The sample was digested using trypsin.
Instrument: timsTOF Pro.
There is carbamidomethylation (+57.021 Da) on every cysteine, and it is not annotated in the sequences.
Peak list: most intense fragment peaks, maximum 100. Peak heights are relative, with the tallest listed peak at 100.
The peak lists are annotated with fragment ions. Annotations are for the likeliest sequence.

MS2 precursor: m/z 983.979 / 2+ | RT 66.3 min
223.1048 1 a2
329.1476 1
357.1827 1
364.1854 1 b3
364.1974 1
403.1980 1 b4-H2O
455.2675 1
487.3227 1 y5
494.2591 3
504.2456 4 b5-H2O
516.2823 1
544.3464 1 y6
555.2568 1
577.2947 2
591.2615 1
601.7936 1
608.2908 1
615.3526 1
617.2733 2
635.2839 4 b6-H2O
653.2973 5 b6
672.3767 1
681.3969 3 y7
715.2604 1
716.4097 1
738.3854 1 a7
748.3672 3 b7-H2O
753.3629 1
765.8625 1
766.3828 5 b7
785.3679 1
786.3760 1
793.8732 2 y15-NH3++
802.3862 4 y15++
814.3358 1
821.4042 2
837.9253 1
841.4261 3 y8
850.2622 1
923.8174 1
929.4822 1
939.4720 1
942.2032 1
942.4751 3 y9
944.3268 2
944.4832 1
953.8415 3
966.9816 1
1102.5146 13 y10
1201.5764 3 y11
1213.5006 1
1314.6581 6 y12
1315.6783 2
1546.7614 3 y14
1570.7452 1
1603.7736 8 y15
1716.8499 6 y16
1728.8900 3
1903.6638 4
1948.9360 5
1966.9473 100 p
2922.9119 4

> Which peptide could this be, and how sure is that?
- SYLGTMLVCTCHGVAGIK 99%